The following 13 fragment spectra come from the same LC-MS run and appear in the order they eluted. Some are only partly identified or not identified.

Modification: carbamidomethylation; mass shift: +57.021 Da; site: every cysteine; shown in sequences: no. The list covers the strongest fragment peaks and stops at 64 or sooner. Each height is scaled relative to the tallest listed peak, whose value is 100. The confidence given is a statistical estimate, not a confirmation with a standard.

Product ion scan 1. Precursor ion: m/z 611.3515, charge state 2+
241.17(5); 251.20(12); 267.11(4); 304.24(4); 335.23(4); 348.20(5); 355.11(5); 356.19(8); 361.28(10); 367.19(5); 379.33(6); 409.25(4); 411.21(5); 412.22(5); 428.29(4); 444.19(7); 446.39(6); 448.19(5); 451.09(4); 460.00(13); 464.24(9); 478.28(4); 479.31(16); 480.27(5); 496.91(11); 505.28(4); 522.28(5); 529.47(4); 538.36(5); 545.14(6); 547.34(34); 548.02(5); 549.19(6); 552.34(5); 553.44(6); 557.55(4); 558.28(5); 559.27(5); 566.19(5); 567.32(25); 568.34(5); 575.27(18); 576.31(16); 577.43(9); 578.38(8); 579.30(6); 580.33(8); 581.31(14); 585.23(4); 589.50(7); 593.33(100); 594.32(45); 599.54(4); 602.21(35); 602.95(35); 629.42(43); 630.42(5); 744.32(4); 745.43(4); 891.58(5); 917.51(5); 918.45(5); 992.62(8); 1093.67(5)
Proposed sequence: KTTFDPKKTR - very high, 99%
Identified fragments:
ion	m/z
b4	478.28
y8++	496.91
y9++	547.34
b5-H2O	575.27
b5	593.33
b5 isotope	594.32
precursor-H2O++	602.21
y5	629.42
y5 isotope	630.42
y6	744.32
y7	891.58
y8	992.62
y9	1093.67

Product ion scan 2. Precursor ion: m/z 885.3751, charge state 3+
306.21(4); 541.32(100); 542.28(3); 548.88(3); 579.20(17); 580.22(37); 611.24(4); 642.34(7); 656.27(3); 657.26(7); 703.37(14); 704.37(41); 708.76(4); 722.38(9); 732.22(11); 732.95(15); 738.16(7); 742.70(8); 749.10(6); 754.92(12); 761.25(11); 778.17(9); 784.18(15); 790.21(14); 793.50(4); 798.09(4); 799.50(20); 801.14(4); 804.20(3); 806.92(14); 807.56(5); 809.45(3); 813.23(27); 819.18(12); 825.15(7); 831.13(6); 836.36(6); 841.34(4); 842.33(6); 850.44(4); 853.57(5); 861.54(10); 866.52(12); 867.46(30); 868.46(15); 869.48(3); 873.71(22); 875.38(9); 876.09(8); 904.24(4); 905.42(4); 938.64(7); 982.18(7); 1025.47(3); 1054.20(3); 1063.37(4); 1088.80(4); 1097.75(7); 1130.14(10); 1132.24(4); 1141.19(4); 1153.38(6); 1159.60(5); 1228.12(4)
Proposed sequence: EQ[Deamidated]HGSRSGQSSRGEQHGSSSGSSSSY - low, 40%; alternatively EQHGSRSGQ[Deamidated]SSRGEQHGSSSGSSSSY - very low, 20%; alternatively EQHGSRSGQSSRGEQ[Deamidated]HGSSSGSSSSY - very low, 20%
Identified fragments (top candidate):
ion	m/z
y7-H2O	656.27
y8	761.25
y24+++	799.50
b15++	806.92
b16-H2O++	866.52
b16++	875.38
y10	905.42
y23++	1130.14

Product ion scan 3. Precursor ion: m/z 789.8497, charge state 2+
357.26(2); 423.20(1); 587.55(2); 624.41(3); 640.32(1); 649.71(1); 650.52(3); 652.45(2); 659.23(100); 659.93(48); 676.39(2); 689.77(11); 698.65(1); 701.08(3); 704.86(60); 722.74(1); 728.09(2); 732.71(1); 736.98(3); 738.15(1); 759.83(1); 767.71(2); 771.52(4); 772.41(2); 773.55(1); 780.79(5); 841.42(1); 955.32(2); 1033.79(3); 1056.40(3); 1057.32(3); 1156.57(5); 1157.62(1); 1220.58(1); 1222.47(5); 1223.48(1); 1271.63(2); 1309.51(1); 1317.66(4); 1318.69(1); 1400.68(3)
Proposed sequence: RLSPGLGCTDVDEC - high, 90%
Identified fragments:
ion	m/z
b3	357.26
b6	624.41
precursor-H2O++	780.79
b8	841.42
y8	955.32
b11	1156.57
b11 isotope	1157.62
y11	1222.47
y11 isotope	1223.48
b12	1271.63
b13	1400.68

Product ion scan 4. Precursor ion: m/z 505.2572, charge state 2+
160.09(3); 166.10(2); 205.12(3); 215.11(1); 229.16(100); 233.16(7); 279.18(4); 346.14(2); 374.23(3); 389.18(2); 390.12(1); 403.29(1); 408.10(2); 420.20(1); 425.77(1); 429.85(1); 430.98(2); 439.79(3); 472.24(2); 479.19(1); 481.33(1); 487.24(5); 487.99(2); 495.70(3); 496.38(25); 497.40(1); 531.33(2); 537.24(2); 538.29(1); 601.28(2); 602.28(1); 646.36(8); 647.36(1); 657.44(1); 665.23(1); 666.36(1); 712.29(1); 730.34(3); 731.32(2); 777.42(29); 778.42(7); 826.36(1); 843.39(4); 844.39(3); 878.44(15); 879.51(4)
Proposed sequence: MTMDKTGLL - very high, 99%
Identified fragments:
ion	m/z
a2	205.12
b2	233.16
b3-H2O	346.14
b4	479.19
precursor-H2O++	496.38
y6	646.36
y6 isotope	647.36
y7	777.42
y7 isotope	778.42
y8 or b8	878.44

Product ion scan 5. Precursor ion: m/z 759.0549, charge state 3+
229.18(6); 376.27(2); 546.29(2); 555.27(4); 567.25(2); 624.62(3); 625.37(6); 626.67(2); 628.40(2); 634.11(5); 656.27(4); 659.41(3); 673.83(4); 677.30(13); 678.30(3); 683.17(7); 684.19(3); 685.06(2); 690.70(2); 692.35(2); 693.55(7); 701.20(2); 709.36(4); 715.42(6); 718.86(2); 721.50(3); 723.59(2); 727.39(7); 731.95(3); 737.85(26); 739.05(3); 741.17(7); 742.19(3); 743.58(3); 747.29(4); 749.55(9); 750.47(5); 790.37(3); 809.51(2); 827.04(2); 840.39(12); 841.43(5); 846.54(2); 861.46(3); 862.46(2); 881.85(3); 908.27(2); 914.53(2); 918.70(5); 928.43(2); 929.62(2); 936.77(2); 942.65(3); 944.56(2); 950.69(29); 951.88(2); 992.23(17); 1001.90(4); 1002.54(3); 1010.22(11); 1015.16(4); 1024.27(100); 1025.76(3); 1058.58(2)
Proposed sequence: SSTAITRQVVEN[Deamidated]M[Oxidation]TRAHFPL - low, 55%; alternatively SSTAITRQ[Deamidated]VVENM[Oxidation]TRAHFPL - very low, 15%
Identified fragments (top candidate):
ion	m/z
y2	229.18
y3	376.27
b9	944.56
b17++	950.69
b18++	1024.27

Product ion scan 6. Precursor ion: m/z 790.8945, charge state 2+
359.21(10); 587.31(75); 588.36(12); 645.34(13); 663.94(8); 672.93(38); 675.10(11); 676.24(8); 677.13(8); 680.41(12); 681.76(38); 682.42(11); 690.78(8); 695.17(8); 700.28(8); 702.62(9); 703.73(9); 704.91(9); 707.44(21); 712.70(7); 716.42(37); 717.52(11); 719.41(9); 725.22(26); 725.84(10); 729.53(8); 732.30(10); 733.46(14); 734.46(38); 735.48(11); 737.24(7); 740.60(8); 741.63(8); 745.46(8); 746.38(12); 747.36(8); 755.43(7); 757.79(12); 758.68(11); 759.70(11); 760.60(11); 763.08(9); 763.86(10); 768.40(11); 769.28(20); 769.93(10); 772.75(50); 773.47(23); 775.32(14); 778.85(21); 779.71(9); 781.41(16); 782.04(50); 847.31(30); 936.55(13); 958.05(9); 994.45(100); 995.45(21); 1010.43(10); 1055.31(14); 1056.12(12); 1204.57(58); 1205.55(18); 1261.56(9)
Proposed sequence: KTQTN[Deamidated]ASDFPIGTSL - moderate, 75%; alternatively KTQ[Deamidated]TNASDFPIGTSL - very low, 15%
Identified fragments (top candidate):
ion	m/z
y4-H2O	359.21
y6	587.31
y6 isotope	588.36
b6	645.34
b13++	681.76
b7	732.30
y7	734.46
y7 isotope	735.48
precursor-H2O++	782.04
b8	847.31
y9	936.55
b9	994.45
b9 isotope	995.45
b11	1204.57
b12	1261.56

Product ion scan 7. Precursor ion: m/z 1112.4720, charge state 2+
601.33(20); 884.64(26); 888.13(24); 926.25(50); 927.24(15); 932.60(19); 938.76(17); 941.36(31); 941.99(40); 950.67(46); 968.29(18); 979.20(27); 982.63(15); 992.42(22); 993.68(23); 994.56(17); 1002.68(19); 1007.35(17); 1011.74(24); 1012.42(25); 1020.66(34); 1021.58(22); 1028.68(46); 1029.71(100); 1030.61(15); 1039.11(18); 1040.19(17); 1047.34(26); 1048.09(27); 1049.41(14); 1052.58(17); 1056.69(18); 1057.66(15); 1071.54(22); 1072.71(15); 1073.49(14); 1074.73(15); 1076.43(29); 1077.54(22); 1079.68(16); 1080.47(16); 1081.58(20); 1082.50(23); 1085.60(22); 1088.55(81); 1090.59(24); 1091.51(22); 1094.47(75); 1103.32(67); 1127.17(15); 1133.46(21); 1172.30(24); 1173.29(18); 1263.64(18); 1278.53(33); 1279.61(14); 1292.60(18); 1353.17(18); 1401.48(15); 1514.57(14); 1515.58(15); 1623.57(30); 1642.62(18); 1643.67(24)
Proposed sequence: RFESSM[Oxidation]EECGGDLQGSIGTF isolated at M+1 - high, 90%
Identified fragments:
ion	m/z
b17++	950.67
b8	1012.42
b19++	1029.71
precursor-H2O++	1103.32
b9	1172.30
b9 isotope	1173.29
b12	1401.48
b13	1514.57
b13 isotope	1515.58
b14	1642.62

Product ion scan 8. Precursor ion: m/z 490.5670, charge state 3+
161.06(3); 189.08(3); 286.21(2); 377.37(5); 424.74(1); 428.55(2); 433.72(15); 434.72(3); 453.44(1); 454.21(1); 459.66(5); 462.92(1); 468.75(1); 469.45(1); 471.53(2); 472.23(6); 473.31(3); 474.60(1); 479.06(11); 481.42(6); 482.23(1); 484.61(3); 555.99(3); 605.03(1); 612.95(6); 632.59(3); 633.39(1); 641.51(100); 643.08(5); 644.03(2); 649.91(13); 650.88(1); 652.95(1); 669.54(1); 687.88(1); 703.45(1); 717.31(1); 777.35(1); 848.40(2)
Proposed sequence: GMGNEIDLHTVHF - very high, 99%
Identified fragments:
ion	m/z
a2	161.06
b2	189.08
y6++	377.37
b5-NH3	472.23
y9++	555.99
y10++	612.95
y11++	641.51

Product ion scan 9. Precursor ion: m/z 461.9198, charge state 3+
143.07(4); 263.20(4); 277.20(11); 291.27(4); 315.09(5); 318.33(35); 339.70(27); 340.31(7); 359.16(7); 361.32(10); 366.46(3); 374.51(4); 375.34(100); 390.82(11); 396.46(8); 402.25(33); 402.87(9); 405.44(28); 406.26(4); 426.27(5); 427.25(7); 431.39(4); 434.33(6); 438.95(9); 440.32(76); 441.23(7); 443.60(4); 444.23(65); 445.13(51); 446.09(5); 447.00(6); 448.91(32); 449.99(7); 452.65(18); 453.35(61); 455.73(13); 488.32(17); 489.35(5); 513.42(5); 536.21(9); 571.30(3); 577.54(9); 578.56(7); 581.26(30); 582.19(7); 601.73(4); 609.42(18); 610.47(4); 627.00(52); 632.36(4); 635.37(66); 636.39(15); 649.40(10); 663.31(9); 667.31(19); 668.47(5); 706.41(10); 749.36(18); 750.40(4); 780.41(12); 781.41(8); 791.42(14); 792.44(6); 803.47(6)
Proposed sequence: NRYFPAFEKVL - very high, 99%
Identified fragments:
ion	m/z
y5++	318.33
b5++	339.70
y3	359.16
b6++	375.34
y7++	402.25
b3	434.33
b7++	448.91
y4	488.32
y4 isotope	489.35
b8++	513.42
b9++	577.54
b4	581.26
b4 isotope	582.19
b10++	627.00
y5 or y10++	635.37
y6	706.41
b6	749.36
b6 isotope	750.40
y7	803.47

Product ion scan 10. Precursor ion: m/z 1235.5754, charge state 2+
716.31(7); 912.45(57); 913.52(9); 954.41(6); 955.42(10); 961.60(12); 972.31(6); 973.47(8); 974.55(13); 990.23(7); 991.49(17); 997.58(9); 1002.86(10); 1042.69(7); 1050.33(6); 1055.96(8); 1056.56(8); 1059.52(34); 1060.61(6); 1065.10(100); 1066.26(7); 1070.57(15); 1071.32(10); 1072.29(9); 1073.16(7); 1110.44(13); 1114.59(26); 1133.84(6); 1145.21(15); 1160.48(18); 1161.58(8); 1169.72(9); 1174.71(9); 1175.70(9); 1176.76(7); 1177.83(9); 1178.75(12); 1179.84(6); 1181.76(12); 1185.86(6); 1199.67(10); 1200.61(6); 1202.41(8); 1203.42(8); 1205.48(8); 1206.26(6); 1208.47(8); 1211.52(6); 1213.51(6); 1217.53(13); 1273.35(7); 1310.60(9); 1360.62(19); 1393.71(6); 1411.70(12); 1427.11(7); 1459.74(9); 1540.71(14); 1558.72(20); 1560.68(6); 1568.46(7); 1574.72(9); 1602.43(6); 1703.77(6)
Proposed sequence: LEVPEAQEDVEATFPVHQPGN[Deamidated]Y - moderate, 75%; alternatively LEVPEAQEDVEATFPVHQ[Deamidated]PGNY - very low, 15%
Identified fragments (top candidate):
ion	m/z
y6	716.31
y8	912.45
y8 isotope	913.52
y9	1059.52
y9 isotope	1060.61
y19++	1065.10
b10	1110.44
y20++	1114.59
b21++	1145.21
y10	1160.48
y10 isotope	1161.58
a11	1211.52
y11-H2O	1213.51
b12	1310.60
y12	1360.62
b13-H2O	1393.71
b13	1411.70
y13	1459.74
b14-H2O	1540.71
b14	1558.72
y14	1574.72
y15	1703.77

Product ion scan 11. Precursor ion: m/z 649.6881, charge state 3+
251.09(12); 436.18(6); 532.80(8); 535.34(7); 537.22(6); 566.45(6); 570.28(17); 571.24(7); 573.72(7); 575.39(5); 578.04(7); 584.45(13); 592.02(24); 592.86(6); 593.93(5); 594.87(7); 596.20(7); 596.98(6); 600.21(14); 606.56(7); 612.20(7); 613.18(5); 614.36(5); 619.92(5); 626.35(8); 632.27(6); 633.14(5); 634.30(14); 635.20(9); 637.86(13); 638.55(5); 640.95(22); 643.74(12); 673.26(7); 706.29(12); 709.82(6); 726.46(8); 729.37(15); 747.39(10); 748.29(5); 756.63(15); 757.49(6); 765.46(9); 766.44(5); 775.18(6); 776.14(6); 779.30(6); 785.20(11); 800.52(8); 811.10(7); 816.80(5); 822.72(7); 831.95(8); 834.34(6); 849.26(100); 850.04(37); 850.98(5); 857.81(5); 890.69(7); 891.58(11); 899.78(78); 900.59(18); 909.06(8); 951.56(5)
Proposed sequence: TGKNVLIVEDIIDTGKTM - very high, 99%
Identified fragments:
ion	m/z
y2	251.09
y4	436.18
b10++	535.34
y5	537.22
b11++	592.02
b17+++	600.21
y6-H2O	634.30
precursor-H2O+++	643.74
b13++	706.29
b7	726.46
y7-H2O or b14-H2O++	747.39
b14++	756.63
y7	765.46
y7 isotope	766.44
b15++	785.20
b16++	849.26
b17++	899.78

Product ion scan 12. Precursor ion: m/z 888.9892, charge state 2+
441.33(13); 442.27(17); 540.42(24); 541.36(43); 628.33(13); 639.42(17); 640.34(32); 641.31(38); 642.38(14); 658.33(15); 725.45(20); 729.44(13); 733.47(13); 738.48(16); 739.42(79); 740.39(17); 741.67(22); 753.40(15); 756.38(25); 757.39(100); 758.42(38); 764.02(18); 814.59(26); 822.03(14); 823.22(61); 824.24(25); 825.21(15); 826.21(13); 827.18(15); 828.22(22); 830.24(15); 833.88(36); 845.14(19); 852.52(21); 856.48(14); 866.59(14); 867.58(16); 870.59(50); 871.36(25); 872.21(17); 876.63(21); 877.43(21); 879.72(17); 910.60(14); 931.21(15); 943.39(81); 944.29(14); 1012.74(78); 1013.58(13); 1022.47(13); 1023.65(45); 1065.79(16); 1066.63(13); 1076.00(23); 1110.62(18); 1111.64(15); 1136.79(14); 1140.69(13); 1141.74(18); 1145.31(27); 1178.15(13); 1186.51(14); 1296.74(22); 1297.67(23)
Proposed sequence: SVVINQLRLSDAGQYL isolated at M+1 - very high, 99%
Identified fragments:
ion	m/z
b6	641.31
b6 isotope	642.38
y7	753.40
b15++	823.22
y15++	845.14
y8	866.59
precursor-H2O++	879.72
b8	910.60
y9	1022.47
b9	1023.65
b10	1110.62
b10 isotope	1111.64
b12	1296.74

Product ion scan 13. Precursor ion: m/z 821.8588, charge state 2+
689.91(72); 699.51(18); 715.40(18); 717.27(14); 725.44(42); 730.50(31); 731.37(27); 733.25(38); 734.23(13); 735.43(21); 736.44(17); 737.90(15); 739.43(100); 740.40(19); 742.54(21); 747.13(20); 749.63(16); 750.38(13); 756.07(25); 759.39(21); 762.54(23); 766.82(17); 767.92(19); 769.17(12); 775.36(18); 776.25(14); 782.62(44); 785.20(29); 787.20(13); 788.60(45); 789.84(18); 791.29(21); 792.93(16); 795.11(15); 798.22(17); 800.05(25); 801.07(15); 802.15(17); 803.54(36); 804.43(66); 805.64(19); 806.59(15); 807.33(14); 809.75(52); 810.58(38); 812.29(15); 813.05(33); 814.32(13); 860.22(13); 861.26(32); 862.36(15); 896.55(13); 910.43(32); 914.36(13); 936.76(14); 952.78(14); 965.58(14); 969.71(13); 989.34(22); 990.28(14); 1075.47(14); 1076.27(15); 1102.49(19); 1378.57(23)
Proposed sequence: GACN[Deamidated]DTLQQLM[Oxidation]EVF - moderate, 65%
Identified fragments:
ion	m/z
b7	733.25
b7 isotope	734.23
precursor-H2O++	813.05
b8	861.26
b8 isotope	862.36
y7	910.43
b9	989.34
b9 isotope	990.28
b10	1102.49
b12	1378.57

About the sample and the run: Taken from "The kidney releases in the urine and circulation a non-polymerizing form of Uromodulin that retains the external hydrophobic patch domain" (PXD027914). This sample is of Homo sapiens origin. Sample conditions: method: Orbitrap Fusion Lumos, chymotrypsin digest, CID. enzyme=chymotrypsin. Fragmentation was carried out by CID. Fragments were measured at unit resolution, so match them within 0.5 m/z.